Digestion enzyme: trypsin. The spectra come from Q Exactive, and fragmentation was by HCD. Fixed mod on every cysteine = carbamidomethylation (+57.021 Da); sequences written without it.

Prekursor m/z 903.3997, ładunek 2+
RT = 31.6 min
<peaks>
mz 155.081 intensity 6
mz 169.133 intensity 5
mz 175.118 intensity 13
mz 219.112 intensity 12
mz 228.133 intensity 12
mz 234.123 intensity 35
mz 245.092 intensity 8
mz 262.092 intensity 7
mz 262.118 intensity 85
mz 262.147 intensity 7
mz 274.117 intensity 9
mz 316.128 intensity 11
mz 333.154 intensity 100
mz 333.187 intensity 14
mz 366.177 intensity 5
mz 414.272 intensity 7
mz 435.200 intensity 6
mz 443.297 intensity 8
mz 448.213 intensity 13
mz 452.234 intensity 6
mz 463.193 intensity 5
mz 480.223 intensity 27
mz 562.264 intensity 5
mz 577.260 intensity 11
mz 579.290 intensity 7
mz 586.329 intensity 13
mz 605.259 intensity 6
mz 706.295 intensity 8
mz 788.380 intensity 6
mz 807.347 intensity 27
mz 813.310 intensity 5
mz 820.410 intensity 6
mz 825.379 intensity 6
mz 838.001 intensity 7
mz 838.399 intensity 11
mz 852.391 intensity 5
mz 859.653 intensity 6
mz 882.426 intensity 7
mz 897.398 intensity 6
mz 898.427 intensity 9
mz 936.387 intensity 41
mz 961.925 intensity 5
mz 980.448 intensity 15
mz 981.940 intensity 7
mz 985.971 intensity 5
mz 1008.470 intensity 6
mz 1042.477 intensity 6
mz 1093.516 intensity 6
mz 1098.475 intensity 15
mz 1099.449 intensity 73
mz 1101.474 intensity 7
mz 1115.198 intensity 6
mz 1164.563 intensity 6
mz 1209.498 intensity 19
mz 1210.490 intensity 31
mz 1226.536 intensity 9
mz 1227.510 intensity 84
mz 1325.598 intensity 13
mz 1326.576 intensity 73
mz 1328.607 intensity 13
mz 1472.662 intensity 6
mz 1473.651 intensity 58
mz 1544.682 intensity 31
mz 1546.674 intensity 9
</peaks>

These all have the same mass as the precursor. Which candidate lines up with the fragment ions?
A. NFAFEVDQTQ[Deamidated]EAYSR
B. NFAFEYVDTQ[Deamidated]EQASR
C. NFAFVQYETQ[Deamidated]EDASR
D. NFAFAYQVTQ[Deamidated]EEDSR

C
b and y ions matched to peaks: 9 for A, 9 for B, 16 for C and 8 for D.

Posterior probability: 99%
Ions assigned: y1 = 175.118, y2 = 262.147, y3 = 333.187, y4 = 448.213, y5 = 577.260, y6 = 706.295, y7 = 807.347, y8 = 936.387, y9 = 1099.449, y10 = 1227.510, y11 = 1326.576, y12 = 1473.651, b2 = 262.118, b3 = 333.154, b4 = 480.223, b5 = 579.290, y10-H2O = 1209.498, y10-NH3 = 1210.490, b2-NH3 = 245.092, b3-NH3 = 316.128, b4-NH3 = 463.193, b5-NH3 = 562.264, a2 = 234.123, internal FA = 219.112, internal VQ = 228.133, internal FAF = 366.177